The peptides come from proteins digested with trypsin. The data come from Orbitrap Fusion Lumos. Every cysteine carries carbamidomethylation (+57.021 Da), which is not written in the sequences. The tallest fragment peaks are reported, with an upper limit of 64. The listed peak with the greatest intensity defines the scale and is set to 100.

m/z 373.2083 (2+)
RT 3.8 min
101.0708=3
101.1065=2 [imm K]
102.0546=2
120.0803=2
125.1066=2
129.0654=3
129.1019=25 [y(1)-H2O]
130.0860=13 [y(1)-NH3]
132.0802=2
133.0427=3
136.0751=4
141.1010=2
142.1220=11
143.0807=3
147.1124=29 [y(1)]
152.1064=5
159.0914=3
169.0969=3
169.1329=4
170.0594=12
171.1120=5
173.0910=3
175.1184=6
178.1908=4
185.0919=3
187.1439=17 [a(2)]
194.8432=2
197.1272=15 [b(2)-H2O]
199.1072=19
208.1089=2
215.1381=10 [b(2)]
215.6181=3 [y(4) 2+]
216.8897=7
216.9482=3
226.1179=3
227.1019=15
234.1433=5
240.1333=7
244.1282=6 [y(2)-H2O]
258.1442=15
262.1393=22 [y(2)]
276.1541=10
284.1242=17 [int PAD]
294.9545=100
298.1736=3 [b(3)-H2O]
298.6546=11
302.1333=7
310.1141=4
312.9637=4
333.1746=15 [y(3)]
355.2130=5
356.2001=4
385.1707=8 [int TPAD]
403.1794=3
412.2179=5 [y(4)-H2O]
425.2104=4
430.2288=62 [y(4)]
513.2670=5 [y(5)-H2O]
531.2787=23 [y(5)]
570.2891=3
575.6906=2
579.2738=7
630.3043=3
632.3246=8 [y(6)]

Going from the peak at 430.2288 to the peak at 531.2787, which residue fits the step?
Measured gap 101.0499 versus residue mass 101.0477: a match to threonine (T).

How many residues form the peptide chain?
Length: 7 residues.

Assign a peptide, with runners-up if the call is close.
  LTTPADK	high

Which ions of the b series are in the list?
b2.

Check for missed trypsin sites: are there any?
Missed cleavages: none.

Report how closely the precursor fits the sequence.
Calculated m/z: 373.2082; error: +0.4 ppm.

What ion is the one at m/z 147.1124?
Ion: y(1). m/z: 147.1124. Corresponds to the last residue (K), charge 1+.